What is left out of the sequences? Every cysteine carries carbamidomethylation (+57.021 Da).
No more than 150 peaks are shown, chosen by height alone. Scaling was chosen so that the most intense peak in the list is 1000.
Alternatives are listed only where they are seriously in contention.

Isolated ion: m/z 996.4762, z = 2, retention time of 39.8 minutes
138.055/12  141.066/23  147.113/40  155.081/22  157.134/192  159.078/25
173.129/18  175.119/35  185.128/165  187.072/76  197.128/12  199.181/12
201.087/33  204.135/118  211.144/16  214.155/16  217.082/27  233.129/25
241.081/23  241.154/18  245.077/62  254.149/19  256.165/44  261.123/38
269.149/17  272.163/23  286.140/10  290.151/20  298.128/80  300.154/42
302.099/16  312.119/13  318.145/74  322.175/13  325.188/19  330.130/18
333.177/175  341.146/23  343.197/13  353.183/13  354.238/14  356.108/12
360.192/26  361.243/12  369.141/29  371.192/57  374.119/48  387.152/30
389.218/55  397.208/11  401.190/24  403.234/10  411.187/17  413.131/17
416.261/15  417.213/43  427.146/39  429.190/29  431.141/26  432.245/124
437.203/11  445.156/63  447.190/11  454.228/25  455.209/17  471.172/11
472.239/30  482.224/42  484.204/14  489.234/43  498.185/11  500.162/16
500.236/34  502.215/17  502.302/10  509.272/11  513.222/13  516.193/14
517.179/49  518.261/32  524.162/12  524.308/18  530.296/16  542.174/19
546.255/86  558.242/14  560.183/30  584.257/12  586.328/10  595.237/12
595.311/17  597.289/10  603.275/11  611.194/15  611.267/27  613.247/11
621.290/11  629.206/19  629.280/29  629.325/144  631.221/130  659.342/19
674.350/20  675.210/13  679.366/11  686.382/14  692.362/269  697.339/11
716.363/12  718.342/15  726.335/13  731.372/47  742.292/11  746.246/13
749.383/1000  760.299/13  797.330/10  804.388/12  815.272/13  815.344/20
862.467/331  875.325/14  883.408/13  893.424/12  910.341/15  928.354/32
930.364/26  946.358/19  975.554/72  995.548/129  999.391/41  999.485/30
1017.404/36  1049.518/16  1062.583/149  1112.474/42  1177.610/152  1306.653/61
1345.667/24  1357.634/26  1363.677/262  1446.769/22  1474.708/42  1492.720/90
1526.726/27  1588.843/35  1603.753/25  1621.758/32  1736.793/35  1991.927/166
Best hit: ALADEEGEDSLIGPYVEGK, high
PTMs: none; Elemental formula: C86H134N20O34; Monoisotopic mass: 1990.9371 Da; Precursor mass error: +0.4 ppm; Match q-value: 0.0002; Source protein: ZFYVE26-like TPR repeats domain-containing protein (LOC112295824, A0A2K1IWX3); Protein positions: 1094-1112; Precursor neutral mass: 1990.938 Da
Peak labels: 147.113: y1 | 155.081: internal-GP | 157.134: a2 | 185.128: b2 | 187.072: internal-AD | 204.135: y2 | 217.082: internal-DE-CO | 233.129: internal-PY-CO | 245.077: internal-DE | 256.165: b3 | 261.123: internal-PY | 286.140: internal-VEG | 300.154: internal-LAD | 302.099: internal-GED | 318.145: internal-GPY | 333.177: y3 | 343.197: a4 | 353.183: b4-H2O | 356.108: internal-DEE-H2O | 360.192: internal-PYV | 371.192: b4 | 374.119: internal-DEE | 417.213: internal-GPYV | 431.141: internal-DEEG | 432.245: y4 | 445.156: internal-ADEE | 472.239: a5 | 482.224: b5-H2O | 489.234: internal-PYVE | 500.236: b5 | 546.255: internal-PYVEG | 595.311: y5 | 611.267: b6-H2O | 629.280: b6 | 674.350: y6-H2O | 692.362: y6 | 731.372: y7-H2O | 749.383: y7 | 797.330: b8-H2O | 815.344: b8 | 862.467: y8 | 930.364: b9 | 975.554: y9 | 999.391: b10-H2O | 1017.404: b10 | 1062.583: y10 | 1112.474: b11-H2O | 1177.610: y11 | 1306.653: y12 | 1345.667: y13-H2O | 1363.677: y13 | 1474.708: y14-H2O | 1492.720: y14 | 1603.753: y15-H2O | 1621.758: y15 | 1736.793: y16

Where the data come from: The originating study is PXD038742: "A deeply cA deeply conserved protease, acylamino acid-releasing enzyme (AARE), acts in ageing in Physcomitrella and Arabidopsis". Recorded for this sample: organism: Physcomitrella patens. The sample was digested using trypsin. The experiment used Q Exactive as its mass spectrometer.